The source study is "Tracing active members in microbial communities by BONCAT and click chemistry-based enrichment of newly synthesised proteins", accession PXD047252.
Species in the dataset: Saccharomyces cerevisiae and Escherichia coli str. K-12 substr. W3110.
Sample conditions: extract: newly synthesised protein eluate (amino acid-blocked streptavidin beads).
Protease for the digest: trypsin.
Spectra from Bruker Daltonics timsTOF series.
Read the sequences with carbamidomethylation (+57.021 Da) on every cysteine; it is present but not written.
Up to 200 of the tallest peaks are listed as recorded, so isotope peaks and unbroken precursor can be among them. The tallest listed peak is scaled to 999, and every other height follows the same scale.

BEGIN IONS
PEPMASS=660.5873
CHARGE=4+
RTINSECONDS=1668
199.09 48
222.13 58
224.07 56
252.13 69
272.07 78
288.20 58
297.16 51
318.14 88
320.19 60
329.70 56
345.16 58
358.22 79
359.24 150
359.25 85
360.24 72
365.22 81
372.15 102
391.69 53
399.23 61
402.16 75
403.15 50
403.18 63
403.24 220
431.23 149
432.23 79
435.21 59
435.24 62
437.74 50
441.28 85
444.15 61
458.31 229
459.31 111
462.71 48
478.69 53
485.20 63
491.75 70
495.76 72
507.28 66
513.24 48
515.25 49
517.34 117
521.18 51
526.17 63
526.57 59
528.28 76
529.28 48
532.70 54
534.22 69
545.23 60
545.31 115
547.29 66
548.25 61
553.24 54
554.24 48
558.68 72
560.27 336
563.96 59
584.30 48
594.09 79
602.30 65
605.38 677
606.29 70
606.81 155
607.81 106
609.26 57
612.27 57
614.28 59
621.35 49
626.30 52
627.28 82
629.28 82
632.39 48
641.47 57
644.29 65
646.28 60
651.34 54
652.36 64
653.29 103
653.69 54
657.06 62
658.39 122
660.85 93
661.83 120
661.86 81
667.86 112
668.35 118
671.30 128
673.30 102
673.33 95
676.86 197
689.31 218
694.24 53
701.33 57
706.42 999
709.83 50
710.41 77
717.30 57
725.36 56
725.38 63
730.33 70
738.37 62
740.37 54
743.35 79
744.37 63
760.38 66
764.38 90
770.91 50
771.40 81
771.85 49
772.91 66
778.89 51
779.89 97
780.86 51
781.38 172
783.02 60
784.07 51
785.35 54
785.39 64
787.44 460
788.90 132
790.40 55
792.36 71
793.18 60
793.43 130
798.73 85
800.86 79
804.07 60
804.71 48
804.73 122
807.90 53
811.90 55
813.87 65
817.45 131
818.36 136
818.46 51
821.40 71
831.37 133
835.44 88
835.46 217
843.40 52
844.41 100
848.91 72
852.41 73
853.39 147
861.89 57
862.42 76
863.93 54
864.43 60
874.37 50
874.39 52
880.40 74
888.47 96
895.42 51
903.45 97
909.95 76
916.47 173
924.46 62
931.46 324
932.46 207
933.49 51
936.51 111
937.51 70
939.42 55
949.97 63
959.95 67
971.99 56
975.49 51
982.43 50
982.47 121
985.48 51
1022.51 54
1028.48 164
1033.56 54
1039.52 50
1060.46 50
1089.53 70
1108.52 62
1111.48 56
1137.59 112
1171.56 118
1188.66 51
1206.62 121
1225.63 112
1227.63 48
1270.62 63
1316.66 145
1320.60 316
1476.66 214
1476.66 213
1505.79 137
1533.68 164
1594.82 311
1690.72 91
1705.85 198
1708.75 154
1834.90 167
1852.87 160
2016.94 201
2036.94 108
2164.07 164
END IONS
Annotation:
mz,ion
288.20,y2
318.14,int PGY
329.70,b6^2
359.24,y3
360.24,y3+i
365.22,b4-NH3
372.15,int EGAN
431.23,int PGYL
441.28,y4-NH3
458.31,y4
459.31,y4+i
528.28,b5-NH3
545.31,b5
560.27,int PGYLE
602.30,b17^3
605.38,y5
658.39,b6
667.86,y12-H2O^2
668.35,y12-NH3^2
676.86,y12^2
689.31,int PGYLEE
706.42,y6
725.36,y13-NH3^2
743.35,b14-NH3^2
760.38,y14-H2O^2
787.44,b7
788.90,y15-H2O^2
804.73,y22^3
817.45,y7-H2O
818.46,y7-H2O+i
835.46,y7
843.40,b16-H2O^2
852.41,b16^2
862.42,y16^2
916.47,b8
936.51,y8
937.51,y8+i
982.47,y18-H2O^2
1028.48,b9-NH3
1039.52,y19-NH3^2
1137.59,y10
1206.62,y11-H2O
1594.82,y15
1705.85,y16-H2O
1834.90,y17-H2O
1852.87,y17
2016.94,b19-H2O
Interpretation: KVPGYLEEEGANKSSNTETFVAIR (confidence 0.99)
Formula: C115H183N31O40; Calculated monoisotopic mass: 2638.3239 Da; Precursor mass error: -1.4 ppm; Matched intensity: 39%; Cleavages seen: 15 of 23; Species: Escherichia coli; Neutral mass: 2638.320 Da